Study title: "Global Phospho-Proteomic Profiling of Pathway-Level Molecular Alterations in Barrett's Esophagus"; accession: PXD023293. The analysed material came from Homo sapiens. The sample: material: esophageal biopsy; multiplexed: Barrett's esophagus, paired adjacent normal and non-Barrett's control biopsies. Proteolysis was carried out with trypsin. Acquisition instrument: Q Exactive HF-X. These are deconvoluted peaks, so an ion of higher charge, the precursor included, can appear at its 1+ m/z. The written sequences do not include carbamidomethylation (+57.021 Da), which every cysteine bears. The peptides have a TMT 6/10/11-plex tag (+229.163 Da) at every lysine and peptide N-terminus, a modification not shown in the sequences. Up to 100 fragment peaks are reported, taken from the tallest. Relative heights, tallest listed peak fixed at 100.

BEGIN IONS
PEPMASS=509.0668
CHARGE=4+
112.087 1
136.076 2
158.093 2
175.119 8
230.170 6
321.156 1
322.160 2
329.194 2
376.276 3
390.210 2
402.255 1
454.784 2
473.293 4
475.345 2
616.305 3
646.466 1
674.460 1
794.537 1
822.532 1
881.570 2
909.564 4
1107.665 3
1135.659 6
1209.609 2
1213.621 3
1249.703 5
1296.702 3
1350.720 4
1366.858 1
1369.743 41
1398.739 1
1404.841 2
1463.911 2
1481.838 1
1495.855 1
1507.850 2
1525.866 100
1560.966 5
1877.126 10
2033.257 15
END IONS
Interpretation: TAAPPPKKPEGPR
ID confidence: probable, 90%
Formula: C84[13C]12H160N21[15N]3O23
Calculated mass: 2032.2402 Da
Intensity explained: 18%
Bonds covered: 6 of 12
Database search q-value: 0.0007
Species: Homo sapiens
Order not shown by the fragments: T1-A2, P6-E10, G11-P12
Fragment assignments: immonium R-NH3 = 112.087 | y1-NH3 = 158.093 | y1 = 175.119 | intact tag = 230.170 | y3 = 329.194 | b2 = 402.255 | b3 = 473.293 | y8 = 1366.858 | y9 = 1463.911 | y10 = 1560.966 | precursor = 2033.257